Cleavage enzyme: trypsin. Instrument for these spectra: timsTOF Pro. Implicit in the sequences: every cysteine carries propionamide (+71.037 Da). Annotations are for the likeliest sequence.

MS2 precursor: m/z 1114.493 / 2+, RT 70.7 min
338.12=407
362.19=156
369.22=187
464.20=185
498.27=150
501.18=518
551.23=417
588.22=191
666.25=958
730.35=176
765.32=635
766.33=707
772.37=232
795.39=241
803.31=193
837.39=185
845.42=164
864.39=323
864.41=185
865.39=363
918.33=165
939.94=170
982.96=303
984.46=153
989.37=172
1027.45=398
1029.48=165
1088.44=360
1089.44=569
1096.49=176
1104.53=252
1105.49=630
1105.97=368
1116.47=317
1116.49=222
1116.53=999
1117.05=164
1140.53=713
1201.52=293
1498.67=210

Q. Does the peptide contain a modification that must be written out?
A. No, there is none to report.

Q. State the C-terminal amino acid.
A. That is arginine (R).

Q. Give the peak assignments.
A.
b2	338.12
y3	464.20
b3	501.18
y4	551.23
b4	588.22
y5	666.25
y6	765.32
b6	803.31
y7	864.39
b7	918.33
b8	989.37
y8	1027.45
b9	1088.44
precursor-H2O++	1105.49
precursor-NH3++	1105.97
y9	1140.53
b10	1201.52

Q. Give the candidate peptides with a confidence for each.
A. CYYSNTDAVIYVVDSCDR - 99%

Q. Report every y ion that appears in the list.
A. y3, y4, y5, y6, y7, y8 and y9.

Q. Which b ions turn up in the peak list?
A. b2, b3, b4, b6, b7, b8, b9 and b10.

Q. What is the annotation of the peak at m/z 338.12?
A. m/z 338.12 represents b2, namely the first 2 residues (CY), charge 1+.

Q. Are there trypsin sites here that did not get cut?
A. None.